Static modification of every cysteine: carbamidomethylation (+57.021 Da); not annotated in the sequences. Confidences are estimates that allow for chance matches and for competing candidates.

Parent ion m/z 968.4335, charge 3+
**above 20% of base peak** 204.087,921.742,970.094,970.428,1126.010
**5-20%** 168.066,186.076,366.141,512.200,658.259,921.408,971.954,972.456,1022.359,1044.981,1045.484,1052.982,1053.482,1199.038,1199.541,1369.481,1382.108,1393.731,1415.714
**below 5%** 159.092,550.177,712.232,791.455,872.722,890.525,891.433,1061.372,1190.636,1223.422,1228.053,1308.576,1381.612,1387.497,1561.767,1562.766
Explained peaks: -
First choice: none found
Measured neutral mass: 2902.279 Da

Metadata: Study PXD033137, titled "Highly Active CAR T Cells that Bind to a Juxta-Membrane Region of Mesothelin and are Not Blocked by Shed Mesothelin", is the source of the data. Sampled organism(s): Homo sapiens. Sample details: extract: anti-MSLN affinity-purified shed MSLN, trypsin digest; fraction: fraction 3. The proteins underwent trypsin digestion. These spectra were measured on Orbitrap Fusion.